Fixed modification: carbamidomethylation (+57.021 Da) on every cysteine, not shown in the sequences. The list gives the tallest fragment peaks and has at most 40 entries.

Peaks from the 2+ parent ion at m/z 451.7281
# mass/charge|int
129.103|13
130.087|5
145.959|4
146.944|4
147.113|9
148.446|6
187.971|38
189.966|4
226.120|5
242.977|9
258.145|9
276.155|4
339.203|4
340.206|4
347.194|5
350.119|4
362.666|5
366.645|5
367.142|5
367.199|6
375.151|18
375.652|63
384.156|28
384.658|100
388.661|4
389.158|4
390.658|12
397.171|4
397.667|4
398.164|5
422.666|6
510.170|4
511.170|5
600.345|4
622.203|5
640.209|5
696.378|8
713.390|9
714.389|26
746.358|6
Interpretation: GVSNFNHK
Reliability: 45%
Neutral mass: 901.442 Da
Identified fragments: a2 at 129.103, y1 at 147.113, y6 at 746.358, y1-NH3 at 130.087, b3-H2O at 226.120

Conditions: The protease used was trypsin. Spectra were acquired by HCD fragmentation; the instrument was Orbitrap Fusion Lumos.